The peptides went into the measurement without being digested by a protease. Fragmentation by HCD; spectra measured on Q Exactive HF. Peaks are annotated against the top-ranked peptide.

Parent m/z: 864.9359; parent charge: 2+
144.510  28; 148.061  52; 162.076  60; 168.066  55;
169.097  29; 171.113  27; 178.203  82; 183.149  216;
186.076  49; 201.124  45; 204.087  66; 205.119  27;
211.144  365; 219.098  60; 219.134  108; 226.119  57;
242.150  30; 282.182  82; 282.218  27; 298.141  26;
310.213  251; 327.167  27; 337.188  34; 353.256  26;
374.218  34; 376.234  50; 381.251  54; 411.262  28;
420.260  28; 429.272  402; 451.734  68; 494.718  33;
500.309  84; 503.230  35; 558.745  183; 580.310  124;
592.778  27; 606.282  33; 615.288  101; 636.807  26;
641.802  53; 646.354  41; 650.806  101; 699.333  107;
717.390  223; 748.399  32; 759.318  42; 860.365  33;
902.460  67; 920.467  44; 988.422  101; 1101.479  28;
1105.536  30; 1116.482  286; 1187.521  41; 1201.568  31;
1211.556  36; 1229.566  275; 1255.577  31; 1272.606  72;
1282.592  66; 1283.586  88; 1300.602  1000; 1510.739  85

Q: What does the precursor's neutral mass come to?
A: The m/z less the proton mass (1.00728), all multiplied by 2, is 1727.857 Da.

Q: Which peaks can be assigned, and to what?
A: 169.097 -> internal AP | 183.149 -> internal PI-CO | 201.124 -> y2-H2O | 211.144 -> internal PI | 219.134 -> y2 | 242.150 -> internal QI | 282.182 -> internal IAP | 310.213 -> internal PIV | 381.251 -> internal APIV | 411.262 -> y4-H2O | 429.272 -> y4 | 494.718 -> b10^2+ | 500.309 -> y5 | 558.745 -> b11^2+ | 606.282 -> b12-H2O^2+ | 615.288 -> b12^2+ | 641.802 -> b13-H2O^2+ | 650.806 -> b13^2+ | 699.333 -> b14^2+ | 759.318 -> b7 | 860.365 -> b8 | 988.422 -> b10 | 1116.482 -> b11 | 1201.568 -> a12 | 1211.556 -> b12-H2O | 1229.566 -> b12 | 1272.606 -> a13 | 1282.592 -> b13-H2O | 1283.586 -> b13-NH3 | 1300.602 -> b13 | 1510.739 -> b15

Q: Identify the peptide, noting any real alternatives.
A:
- KAGEEEDTGAQIAPIVT | 99%

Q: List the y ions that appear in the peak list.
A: y2, y4 and y5.

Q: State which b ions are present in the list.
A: b7, b8, b10, b11, b12, b13, b14 and b15.